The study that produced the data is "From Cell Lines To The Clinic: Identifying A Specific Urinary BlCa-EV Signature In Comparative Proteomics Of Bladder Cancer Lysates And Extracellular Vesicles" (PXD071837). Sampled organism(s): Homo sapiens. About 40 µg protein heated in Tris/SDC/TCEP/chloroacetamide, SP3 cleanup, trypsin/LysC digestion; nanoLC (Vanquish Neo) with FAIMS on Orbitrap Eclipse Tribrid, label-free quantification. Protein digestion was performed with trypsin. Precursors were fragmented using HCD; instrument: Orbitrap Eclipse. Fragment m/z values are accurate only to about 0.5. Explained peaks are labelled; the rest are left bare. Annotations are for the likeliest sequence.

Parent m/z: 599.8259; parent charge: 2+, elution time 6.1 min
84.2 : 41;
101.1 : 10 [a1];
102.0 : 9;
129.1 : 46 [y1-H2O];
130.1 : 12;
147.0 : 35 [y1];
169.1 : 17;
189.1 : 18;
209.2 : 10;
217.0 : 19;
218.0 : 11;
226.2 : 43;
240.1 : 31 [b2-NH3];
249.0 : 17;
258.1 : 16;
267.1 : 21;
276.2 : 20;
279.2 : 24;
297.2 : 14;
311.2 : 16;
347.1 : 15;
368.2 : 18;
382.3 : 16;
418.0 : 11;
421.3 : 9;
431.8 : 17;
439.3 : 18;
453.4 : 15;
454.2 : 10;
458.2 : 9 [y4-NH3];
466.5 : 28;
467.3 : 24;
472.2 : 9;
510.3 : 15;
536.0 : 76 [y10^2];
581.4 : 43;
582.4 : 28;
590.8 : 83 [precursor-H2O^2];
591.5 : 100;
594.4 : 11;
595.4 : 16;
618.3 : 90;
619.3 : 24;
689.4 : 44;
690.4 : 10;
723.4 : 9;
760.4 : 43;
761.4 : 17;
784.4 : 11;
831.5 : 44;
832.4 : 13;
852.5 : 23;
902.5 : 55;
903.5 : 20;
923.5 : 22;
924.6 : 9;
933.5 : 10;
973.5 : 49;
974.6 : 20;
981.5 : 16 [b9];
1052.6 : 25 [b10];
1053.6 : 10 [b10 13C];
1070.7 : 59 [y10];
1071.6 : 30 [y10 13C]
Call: QQLEAGPEKAK
Confidence: 40%
Not ruled out: VPKGQEGQVEK (confidence 15%)
More than one sequence is compatible with the scan.
Observed mass: 1197.637 Da